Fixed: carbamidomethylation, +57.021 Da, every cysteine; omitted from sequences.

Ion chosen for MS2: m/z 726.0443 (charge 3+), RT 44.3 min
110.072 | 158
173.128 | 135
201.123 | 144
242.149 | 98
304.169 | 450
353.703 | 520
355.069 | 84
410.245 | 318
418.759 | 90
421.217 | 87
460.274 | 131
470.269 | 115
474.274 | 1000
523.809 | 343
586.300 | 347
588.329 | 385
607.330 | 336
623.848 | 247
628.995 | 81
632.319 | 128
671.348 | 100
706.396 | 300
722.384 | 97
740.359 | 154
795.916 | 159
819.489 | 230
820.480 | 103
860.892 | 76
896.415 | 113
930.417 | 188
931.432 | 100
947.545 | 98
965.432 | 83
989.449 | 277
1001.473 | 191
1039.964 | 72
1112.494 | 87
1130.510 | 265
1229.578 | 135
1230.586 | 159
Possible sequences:
1. RAIEHVLQVEASQEPSHVF [99%]
Modified residues: none; Precursor mass error: +1.7 ppm; Matched intensity: 75%; Cleavages seen: 9 of 18; Order taken from the database: R1-E4, S12-E14, P15-F19
Explained peaks: 110.07 [immonium H], 242.15 [int. LQ], 304.17 [b5^2], 353.70 [b6^2], 410.25 [b7^2], 421.22 [int. PSHV], 470.27 [b4], 474.27 [b8^2], 523.81 [b9^2], 586.30 [y5], 588.33 [b10^2], 607.33 [b5], 623.85 [b11^2], 706.40 [b6], 722.38 [b13-H2O^2], 795.92 [b14^2], 819.49 [b7], 947.55 [b8], 1001.47 [y9], 1112.49 [y10-H2O], 1130.51 [y10], 1229.58 [y11], 1230.59 [y11 isotope]

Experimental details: The sample material stems from Homo sapiens. The experiment used HCD for fragmentation.